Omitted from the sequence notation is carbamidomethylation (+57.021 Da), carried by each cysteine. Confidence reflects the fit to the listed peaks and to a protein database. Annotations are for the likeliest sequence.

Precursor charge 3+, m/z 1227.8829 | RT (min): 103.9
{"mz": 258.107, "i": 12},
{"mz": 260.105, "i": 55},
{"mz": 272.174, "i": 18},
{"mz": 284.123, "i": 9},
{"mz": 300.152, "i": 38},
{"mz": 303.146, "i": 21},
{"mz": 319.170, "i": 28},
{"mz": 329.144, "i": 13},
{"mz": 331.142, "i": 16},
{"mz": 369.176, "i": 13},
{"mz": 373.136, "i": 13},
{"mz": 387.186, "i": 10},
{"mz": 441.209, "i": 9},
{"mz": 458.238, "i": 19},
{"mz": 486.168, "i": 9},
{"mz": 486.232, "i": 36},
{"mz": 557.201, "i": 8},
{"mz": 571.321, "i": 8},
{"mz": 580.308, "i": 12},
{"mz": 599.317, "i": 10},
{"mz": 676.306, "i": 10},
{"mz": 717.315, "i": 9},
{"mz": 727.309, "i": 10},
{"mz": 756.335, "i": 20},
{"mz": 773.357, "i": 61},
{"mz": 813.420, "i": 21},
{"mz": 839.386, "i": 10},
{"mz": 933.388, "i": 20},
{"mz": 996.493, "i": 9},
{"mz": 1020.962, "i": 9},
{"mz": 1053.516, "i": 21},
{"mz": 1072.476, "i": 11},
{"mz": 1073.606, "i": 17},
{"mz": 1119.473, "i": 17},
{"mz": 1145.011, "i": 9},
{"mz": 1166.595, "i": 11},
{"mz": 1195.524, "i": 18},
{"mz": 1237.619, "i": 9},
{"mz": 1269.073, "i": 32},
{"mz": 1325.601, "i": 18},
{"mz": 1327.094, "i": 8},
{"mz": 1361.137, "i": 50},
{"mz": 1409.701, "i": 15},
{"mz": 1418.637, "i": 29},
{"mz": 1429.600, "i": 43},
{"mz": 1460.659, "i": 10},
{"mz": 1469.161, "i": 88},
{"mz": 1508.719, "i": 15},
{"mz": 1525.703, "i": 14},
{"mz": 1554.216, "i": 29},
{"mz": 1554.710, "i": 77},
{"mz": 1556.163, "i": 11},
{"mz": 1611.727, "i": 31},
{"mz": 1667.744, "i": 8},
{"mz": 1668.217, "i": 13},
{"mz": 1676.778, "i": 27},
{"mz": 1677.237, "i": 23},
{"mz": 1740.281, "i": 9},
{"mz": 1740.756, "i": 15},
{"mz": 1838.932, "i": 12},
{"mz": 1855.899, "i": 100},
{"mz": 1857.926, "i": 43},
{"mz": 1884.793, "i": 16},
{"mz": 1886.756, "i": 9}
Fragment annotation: 319.170 y(3), 676.306 y(6), 773.357 y(7), 387.186 y(7)²⁺, 933.388 y(8), 1119.473 y(9), 1429.600 y(11), 1884.793 y(16), 1020.962 y(17)²⁺, 1145.011 y(19)²⁺, 1195.524 y(20)²⁺, 1269.073 y(21)²⁺, 1325.601 y(22)²⁺, 1361.137 y(23)²⁺, 1418.637 y(24)²⁺, 1469.161 y(25)²⁺, 1525.703 y(26)²⁺, 1554.216 y(27)²⁺, 1611.727 y(28)²⁺, 1740.281 y(31)²⁺, 260.105 b(3), 331.142 b(4), 756.335 y(7)-NH3, 1460.659 y(25)-NH3²⁺, 1667.744 y(29)-NH3²⁺, 557.201 b(6)-H2O, 727.309 b(8)-H2O, 303.146 a(4), 258.107 internal-GAE, 300.152 internal-DAL, 329.144 internal-AGAE, 373.136 internal-GAED, 1554.710 y(27)²⁺ 13C
Peptide candidates: {"MAGAEDGITDALFTFTRPVSGDYFWCPPMESGR": "very strong"}
Modified residues: only the fixed ones; Molecular formula: C163H237N41O51S3; Theoretical neutral mass: 3680.6374 Da; Precursor mass error: -2.9 ppm; Matched intensity: 60%; Protein: Dyp-type peroxidase (NITMOv2_0083, A0A0K2G6G9); Precursor neutral mass: 3680.627 Da; Order not fixed by the main ion series: M1-A2, F15-T16, P18-D22, Y23-F24, P28-E30, S31-R33

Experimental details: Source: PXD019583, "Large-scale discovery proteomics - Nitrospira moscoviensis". The sample is from Nitrospira moscoviensis. Sample details: run type: fraction series; strain: M-1; genome: NZ_CP011801.1; material: cells; medium: NOB mineral salts medium with nitrite; setting: membrane bioreactor, steady state; extract: soluble protein fraction, high pH reversed-phase fractionated; fraction: high pH fraction 6. The peptides come from proteins digested with trypsin. These spectra were measured on Q Exactive.